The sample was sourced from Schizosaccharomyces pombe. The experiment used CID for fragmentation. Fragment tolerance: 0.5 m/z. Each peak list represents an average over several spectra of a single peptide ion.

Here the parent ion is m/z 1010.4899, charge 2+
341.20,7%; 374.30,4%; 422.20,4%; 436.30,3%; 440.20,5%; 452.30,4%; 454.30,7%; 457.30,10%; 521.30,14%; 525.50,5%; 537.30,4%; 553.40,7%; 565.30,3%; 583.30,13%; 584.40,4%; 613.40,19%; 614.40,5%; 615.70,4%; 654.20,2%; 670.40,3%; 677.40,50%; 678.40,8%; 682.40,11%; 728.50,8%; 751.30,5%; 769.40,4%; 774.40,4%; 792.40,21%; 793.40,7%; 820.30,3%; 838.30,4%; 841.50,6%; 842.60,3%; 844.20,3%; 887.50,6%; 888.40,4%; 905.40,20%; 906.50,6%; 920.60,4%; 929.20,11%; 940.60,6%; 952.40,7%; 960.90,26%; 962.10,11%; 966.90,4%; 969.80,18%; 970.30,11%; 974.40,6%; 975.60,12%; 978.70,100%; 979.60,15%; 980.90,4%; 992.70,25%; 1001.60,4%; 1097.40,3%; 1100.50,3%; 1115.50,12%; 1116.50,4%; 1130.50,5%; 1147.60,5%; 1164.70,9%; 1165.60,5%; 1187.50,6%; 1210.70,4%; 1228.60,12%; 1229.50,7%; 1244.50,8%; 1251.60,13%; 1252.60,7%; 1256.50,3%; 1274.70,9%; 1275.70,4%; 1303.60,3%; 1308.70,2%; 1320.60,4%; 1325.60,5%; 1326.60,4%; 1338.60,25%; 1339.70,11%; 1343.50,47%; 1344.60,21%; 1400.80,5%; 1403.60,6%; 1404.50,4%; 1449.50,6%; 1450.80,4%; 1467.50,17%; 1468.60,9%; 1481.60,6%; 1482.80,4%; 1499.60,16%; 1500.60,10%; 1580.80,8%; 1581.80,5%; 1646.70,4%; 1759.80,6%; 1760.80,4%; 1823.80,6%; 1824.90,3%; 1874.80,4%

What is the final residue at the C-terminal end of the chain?
Lysine (K)

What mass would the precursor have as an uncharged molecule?
It comes to 2018.965 Da, via (m/z − 1.00728) × 2.

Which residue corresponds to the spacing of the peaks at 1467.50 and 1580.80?
For a gap of 113.30, the match is leucine or isoleucine (L/I), with residue mass 113.08.

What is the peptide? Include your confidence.
VPGGEIESSC[Carbamidomethyl]VLDGVM[Oxidation]LNK
Certainty: secure

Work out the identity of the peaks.
- y3, 374.30
- b5-H2O, 422.20
- b5, 440.20
- y4, 521.30
- b6, 553.40
- y6, 677.40
- y6 isotope, 678.40
- b7, 682.40
- b8-H2O, 751.30
- b8, 769.40
- y7-H2O, 774.40
- y7, 792.40
- y7 isotope, 793.40
- b9-H2O, 838.30
- y8-H2O, 887.50
- y8, 905.40
- y8 isotope, 906.50
- y18++, 960.90
- p-H2O++, 1001.60
- b11-H2O, 1097.40
- b11, 1115.50
- b11 isotope, 1116.50
- y10-NH3, 1147.60
- y10, 1164.70
- y10 isotope, 1165.60
- b12-H2O, 1210.70
- b12, 1228.60
- b12 isotope, 1229.50
- y11, 1251.60
- y11 isotope, 1252.60
- y12-H2O, 1320.60
- b13-H2O, 1325.60
- b13-H2O isotope, 1326.60
- y12, 1338.60
- y12 isotope, 1339.70
- b13, 1343.50
- b13 isotope, 1344.60
- y13, 1467.50
- y13 isotope, 1468.60
- b15-H2O, 1481.60
- b15, 1499.60
- b15 isotope, 1500.60
- y14, 1580.80
- y14 isotope, 1581.80
- b16, 1646.70
- b17, 1759.80
- b17 isotope, 1760.80
- y17, 1823.80
- y17 isotope, 1824.90

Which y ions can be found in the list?
y3, y4, y6, y7, y8, y10, y11, y12, y13, y14, y17 and y18.

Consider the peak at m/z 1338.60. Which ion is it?
At m/z 1338.60 the ion is y12, which denotes the last 12 residues (SSCVLDGVMLNK), charge 1+.